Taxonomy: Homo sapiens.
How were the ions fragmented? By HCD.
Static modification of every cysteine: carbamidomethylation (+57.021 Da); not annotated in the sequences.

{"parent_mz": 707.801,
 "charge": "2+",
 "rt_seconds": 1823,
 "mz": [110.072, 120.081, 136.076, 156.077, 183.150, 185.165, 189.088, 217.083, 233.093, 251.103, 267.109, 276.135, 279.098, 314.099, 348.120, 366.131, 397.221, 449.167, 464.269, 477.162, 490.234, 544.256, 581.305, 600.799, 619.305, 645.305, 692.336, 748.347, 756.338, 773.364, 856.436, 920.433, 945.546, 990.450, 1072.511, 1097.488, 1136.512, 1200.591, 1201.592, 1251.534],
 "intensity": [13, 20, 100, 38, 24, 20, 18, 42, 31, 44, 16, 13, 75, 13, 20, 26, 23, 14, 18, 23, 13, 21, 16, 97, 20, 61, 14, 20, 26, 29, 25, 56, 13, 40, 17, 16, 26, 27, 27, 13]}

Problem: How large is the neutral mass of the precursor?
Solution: Neutral mass: 1413.587 Da; formula: (m/z − 1.00728) × 2.

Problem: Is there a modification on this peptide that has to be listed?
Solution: Yes, namely oxidation on M8.

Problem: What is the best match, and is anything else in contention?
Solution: {"YDSEFQTM[Oxidation]LQH": 0.99}

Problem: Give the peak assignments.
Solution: imm. H = 110.07 | imm. F = 120.08 | imm. Y = 136.08 | y1 = 156.08 | internal SE-28 = 189.09 | internal SE = 217.08 | a2 = 251.10 | y2-17 = 267.11 | internal FQ = 276.14 | b2 = 279.10 | b3-18 = 348.12 | b3 = 366.13 | y3 = 397.22 | b4-18 = 477.16 | internal QTM[Oxidation]L = 490.23 | y4 = 544.26 | y5-64 = 581.31 | y5 = 645.31 | y6-17 = 756.34 | y6 = 773.36 | y7-64 = 856.44 | y7 = 920.43 | y9-64 = 1072.51 | y9 = 1136.51 | y10 = 1251.53

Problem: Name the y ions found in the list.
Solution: y1, y3, y4, y5, y6, y7, y9 and y10.